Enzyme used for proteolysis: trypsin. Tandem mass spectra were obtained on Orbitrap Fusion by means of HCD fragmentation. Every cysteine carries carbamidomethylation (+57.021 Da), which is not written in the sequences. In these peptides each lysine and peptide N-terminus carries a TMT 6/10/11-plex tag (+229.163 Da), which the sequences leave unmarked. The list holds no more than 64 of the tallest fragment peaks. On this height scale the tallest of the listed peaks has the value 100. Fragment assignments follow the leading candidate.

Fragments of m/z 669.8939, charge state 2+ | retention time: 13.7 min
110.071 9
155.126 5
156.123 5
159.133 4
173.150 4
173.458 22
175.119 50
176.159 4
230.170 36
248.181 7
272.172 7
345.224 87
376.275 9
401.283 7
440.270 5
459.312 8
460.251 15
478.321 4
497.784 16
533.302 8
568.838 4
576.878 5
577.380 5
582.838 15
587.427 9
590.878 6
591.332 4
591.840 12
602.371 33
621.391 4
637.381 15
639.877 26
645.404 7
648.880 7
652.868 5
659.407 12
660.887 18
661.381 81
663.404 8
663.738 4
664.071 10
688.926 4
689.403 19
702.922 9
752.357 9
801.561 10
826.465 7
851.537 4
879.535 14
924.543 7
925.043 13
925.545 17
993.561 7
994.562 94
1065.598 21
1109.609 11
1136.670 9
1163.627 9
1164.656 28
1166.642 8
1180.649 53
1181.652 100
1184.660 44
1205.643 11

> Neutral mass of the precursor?
1337.773 Da, i.e. (m/z − 1.00728) × 2.

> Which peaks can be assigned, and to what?
m/z 175.12: y1 +R
m/z 345.22: y3 +AV
m/z 460.25: y4 +D
m/z 752.36: y6 +YE
m/z 587.43: b1 +K
m/z 879.54: b3 +YE
m/z 994.56: b4 +D
m/z 497.78: b4++
m/z 1065.60: b5 +A
m/z 533.30: b5++
m/z 1164.66: b6 +V
m/z 582.84: b6++
m/z 851.54: a3
m/z 1136.67: a6
m/z 660.89: p-H2O++
m/z 661.38: p-NH3++
m/z 230.17: cleaved tag

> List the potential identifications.
KYEDAVR
Confidence: good, 90%
Likely co-fragmented peptide: TLKPGPGAHSPEK (3+), giving y1 376.28, y3 602.37, y4 689.40, b3 801.56, y5 826.47, y10 1205.64